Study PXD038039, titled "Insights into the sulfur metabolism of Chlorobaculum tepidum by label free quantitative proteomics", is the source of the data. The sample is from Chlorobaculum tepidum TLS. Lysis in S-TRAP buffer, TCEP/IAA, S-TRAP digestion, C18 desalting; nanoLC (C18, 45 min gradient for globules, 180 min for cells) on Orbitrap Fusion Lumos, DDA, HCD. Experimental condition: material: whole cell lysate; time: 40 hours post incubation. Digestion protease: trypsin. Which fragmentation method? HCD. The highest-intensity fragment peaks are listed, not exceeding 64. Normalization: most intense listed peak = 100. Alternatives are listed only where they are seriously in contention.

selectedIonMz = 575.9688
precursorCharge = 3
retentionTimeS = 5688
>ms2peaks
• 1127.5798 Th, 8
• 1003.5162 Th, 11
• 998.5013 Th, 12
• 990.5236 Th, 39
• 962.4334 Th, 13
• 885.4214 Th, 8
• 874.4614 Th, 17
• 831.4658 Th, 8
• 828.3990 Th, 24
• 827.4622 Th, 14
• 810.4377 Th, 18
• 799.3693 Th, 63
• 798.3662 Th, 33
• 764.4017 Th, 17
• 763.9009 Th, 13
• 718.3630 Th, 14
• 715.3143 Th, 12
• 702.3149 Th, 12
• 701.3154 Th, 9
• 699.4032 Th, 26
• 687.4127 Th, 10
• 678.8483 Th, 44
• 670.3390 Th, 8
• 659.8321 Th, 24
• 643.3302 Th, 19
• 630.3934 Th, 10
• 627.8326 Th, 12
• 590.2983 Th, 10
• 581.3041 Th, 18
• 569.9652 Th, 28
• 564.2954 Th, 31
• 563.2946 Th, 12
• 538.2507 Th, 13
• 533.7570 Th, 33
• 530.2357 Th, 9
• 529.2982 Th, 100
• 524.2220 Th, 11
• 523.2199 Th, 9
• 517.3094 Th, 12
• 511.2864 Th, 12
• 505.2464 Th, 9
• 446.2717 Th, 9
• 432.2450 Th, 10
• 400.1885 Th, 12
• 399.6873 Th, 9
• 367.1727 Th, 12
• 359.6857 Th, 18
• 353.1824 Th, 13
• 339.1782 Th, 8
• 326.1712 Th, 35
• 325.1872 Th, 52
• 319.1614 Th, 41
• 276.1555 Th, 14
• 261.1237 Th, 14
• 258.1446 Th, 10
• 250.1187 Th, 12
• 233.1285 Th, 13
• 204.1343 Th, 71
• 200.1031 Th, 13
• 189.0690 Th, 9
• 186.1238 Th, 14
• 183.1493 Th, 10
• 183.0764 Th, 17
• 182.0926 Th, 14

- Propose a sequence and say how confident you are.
  QAGIASAHYQGLPLDGK
Certainty: 99%

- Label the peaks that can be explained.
  182.0926 -> b2-H2O, 183.0764 -> b2-NH3, 186.1238 -> y2-H2O, 200.1031 -> b2, 204.1343 -> y2, 319.1614 -> y3, 326.1712 -> internal PLD, 353.1824 -> b4-NH3, 359.6857 -> b8-H2O^2+, 367.1727 -> internal ASAH, 432.2450 -> y4, 505.2464 -> b10-H2O^2+, 511.2864 -> y5-H2O, 529.2982 -> y5, 533.7570 -> b11-H2O^2+, 564.2954 -> y10^2+, 569.9652 -> parent-H2O^3+, 581.3041 -> b7-H2O, 590.2983 -> b12-H2O^2+, 643.3302 -> y12^2+, 670.3390 -> y13-NH3^2+, 678.8483 -> y13^2+, 699.4032 -> y7, 718.3630 -> b8-H2O, 763.9009 -> y15^2+, 764.4017 -> y15^2+ isotope, 810.4377 -> y8-NH3, 827.4622 -> y8, 990.5236 -> y9, 1127.5798 -> y10
Likely interfering peptide: FGDGSGIAALSR, charge 2, m/z 575.80; its peaks: 446.2717 -> y4, 517.3094 -> y5, 630.3934 -> y6, 687.4127 -> y7, 831.4658 -> y9, 1003.5162 -> y11